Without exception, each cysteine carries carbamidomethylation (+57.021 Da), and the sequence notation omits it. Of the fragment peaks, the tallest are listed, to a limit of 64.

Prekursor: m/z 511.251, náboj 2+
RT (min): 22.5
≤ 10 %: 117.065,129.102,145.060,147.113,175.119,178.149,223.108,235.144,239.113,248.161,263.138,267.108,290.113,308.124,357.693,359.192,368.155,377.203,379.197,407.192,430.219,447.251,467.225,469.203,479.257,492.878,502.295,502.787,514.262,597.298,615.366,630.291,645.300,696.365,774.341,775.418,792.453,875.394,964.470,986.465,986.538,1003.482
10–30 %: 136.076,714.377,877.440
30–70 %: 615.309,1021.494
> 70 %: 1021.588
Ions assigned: 147.113 [y1]; 248.161 [y2]; 377.203 [y3]; 514.262 [y4]; 615.309 [y5]; 714.377 [y6]; 357.693 [y6 2+]; 877.440 [y7]; 964.470 [y8]; 145.060 [b2]; 308.124 [b3]; 407.192 [b4]; 645.300 [b6]; 774.341 [b7]; 875.394 [b8]; 129.102 [y1-H2O]; 359.192 [y3-H2O]; 597.298 [y5-H2O]; 696.365 [y6-H2O]; 430.219 [y7-H2O 2+]; 290.113 [b3-H2O]; 117.065 [a2]; 379.197 [a4]; 1021.494 [precursor]; 235.144 [internal YV-CO]; 239.113 [internal TH]; 263.138 [internal YV]; 267.108 [internal HE]; 368.155 [internal THE]; 467.225 [internal VTHE]; 469.203 [internal THET]; 136.076 [Imm-Y]
Interpretation: GSYVTHETK, probability 0.99
Mods: none; Share of listed intensity explained: 63%; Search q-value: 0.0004

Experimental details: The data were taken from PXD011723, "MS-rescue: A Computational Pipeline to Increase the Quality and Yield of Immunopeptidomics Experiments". The analysed material came from Homo sapiens. No protease step here; the peptides were measured undigested. The instrument was Orbitrap Fusion Lumos.